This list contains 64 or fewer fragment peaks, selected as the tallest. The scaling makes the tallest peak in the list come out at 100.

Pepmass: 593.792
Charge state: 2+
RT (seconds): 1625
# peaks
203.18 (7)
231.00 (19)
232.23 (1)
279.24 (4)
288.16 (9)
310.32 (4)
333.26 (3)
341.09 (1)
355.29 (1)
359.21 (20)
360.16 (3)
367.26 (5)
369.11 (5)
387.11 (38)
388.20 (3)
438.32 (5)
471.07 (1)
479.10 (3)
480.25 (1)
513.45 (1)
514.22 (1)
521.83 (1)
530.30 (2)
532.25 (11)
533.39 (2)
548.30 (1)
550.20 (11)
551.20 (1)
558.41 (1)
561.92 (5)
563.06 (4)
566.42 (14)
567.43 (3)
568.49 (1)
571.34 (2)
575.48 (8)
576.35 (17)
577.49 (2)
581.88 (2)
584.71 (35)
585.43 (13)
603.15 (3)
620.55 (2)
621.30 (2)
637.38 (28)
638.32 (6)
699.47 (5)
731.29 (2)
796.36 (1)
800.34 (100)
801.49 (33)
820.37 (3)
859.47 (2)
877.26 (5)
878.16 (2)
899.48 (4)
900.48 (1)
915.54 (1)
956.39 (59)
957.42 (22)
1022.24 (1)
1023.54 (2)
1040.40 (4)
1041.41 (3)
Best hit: TEGVYAQAGYK (near certain)
Modified residues: none | Formula: C53H79N13O18 | Theoretical neutral mass: 1185.5666 Da | Backbone bonds with an ion: 9 of 10 | Source protein: TldD protein (SAMN02745229_01034, A0A1M5WJA1) | Taxon: Butyrivibrio fibrisolvens
Ion assignments:
203.18: a2
231.00: b2
288.16: b3
310.32: y2
359.21: a4
367.26: y3
369.11: b4-H2O
387.11: b4
388.20: b4 isotope
438.32: y4
532.25: b5-H2O
533.39: b5-H2O isotope
550.20: b5
551.20: b5 isotope
566.42: y5
567.43: y5 isotope
584.71: prec-H2O++
603.15: b6-H2O
621.30: b6
637.38: y6
638.32: y6 isotope
800.34: y7
801.49: y7 isotope
820.37: b8
859.47: b9-H2O
877.26: b9
878.16: b9 isotope
899.48: y8
900.48: y8 isotope
956.39: y9
957.42: y9 isotope
1023.54: b10-NH3
1040.40: b10
1041.41: b10 isotope

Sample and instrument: Proteins were subjected to digestion with trypsin. The data were collected using CID fragmentation. Fragment m/z values are accurate only to about 0.5.